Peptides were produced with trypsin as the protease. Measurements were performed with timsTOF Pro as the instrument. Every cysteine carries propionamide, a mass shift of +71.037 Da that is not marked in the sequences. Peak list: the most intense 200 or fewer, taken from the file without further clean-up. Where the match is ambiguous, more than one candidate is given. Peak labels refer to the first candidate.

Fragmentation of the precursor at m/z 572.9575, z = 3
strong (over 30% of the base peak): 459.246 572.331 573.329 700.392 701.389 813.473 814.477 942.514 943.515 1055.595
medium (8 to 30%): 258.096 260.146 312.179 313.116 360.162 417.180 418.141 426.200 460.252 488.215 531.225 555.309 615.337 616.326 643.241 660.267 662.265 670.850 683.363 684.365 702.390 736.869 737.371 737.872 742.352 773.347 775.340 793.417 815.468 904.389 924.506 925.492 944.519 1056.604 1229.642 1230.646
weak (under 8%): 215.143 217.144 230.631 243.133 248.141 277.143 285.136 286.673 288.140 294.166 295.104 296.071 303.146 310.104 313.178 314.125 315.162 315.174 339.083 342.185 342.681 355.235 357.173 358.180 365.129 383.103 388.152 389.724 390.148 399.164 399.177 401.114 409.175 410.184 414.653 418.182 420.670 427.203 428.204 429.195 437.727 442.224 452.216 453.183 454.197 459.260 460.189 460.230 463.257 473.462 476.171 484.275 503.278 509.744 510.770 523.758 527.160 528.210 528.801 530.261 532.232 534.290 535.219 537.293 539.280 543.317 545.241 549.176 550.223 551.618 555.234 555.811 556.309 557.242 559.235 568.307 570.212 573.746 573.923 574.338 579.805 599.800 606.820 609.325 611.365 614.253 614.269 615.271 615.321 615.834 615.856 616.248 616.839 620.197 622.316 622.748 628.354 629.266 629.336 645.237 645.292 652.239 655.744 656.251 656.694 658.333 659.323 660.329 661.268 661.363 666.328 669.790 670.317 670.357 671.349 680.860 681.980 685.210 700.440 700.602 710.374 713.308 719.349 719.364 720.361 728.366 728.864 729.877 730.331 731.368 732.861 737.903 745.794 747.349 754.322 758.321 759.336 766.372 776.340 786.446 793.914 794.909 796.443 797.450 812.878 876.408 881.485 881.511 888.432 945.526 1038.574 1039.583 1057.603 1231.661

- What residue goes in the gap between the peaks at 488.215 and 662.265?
  The difference is 174.050, which corresponds to cysteine (C) with propionamide, residue mass 174.046.

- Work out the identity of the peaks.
  312.179: y2; 459.246: y3; 286.673: y4^2+; 700.392: y5; 813.473: y6; 942.514: y7; 1055.595: y8; 1229.642: y9; 615.321: y9^2+; 736.869: y11^2+; 793.417: y12^2+; 360.162: b3; 488.215: b4; 662.265: b5; 775.340: b6; 904.389: b7; 294.166: y2-H2O; 442.224: y3-NH3; 555.309: y4-NH3; 683.363: y5-NH3; 342.185: y5-NH3^2+; 796.443: y6-NH3; 924.506: y7-H2O; 925.492: y7-NH3; 463.257: y7-NH3^2+; 1038.574: y8-NH3; 606.820: y9-NH3^2+; 670.357: y10-H2O^2+; 670.850: y10-NH3^2+; 728.366: y11-NH3^2+; 645.237: b5-NH3; 758.321: b6-NH3; 747.349: a6; 243.133: LE internal; 285.136: FH internal; 288.140: CL internal; 355.235: LQL internal; 417.180: CLE internal; 418.141: DQC internal; 484.275: LELQ internal; 530.261: CLEL internal; 531.225: LDQC internal; 545.241: QCLE internal; 418.182: CLE internal 13C; 532.232: LDQC internal 13C; 556.309: y4-NH3 13C; 671.349: y10-NH3^2+ 13C; 684.365: y5-NH3 13C; 701.389: y5 13C; 702.390: y5 13C2; 728.864: y11-NH3^2+ 13C; 737.371: y11^2+ 13C; 737.872: y11^2+ 13C2; 776.340: b6 13C; 793.914: y12^2+ 13C; 797.450: y6-NH3 13C; 814.477: y6 13C; 943.515: y7 13C; 944.519: y7 13C2; 945.526: y7 13C3; 1039.583: y8-NH3 13C; 1056.604: y8 13C; 1057.603: y8 13C2; 1230.646: y9 13C

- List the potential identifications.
  MLDQCLELQLFHR - 0.99